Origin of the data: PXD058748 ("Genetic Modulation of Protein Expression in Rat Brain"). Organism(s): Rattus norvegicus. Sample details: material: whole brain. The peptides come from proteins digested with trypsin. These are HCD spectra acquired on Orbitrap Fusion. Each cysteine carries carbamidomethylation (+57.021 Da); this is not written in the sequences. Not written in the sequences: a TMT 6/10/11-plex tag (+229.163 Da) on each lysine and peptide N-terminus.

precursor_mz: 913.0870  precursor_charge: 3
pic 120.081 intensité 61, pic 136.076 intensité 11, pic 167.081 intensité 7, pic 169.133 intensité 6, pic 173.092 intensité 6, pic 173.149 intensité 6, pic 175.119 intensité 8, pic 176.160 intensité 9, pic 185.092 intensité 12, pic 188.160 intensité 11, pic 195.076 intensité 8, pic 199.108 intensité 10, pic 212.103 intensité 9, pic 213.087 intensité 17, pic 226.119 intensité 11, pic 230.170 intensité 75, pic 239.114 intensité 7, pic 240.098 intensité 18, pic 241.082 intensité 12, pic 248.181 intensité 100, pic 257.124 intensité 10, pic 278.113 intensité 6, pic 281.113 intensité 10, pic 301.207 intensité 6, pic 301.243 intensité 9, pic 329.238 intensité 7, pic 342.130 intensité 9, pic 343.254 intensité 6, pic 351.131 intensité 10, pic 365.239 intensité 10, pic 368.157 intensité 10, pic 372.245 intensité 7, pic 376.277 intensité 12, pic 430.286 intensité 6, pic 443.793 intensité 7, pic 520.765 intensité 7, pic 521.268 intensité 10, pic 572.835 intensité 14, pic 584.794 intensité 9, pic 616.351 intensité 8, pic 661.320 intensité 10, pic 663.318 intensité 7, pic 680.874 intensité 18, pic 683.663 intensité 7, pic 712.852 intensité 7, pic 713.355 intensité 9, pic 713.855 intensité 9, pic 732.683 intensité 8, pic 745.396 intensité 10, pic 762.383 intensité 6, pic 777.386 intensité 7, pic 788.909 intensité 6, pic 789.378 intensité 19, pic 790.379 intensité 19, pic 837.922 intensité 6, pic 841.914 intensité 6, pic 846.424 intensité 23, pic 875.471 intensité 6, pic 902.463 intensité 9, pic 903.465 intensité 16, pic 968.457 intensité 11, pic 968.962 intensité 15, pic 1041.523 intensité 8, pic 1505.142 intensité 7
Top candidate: VEAKEESEESDEDM(ox)GFGLFD
Estimated probability: 99%
Modifications: oxidation on M14 | Monoisotopic mass: 2736.2366 Da | Error: +0.9 ppm | Cleavages seen: 10 of 19 | Protein match: Large ribosomal subunit protein uL10 (Rplp0, P19945) | Position in protein: 298-317 | Organism: Rattus norvegicus | Neutral mass: 2736.239 Da | Residues whose order the peaks leave open: E2-K4, E12-D13, M14-L18, F19-D20
Ions assigned: 281.113 is y2, 329.238 is b1, 443.793 is b4++, 572.835 is b6++, 616.351 is b7++, 680.874 is b8++, 745.396 is b9++, 788.909 is b10++, 846.424 is b11++, 968.457 is b13++, 301.243 is a1, 430.286 is a2, 120.081 is immonium F, 230.170 is tag ion, 968.962 is b13++ 13C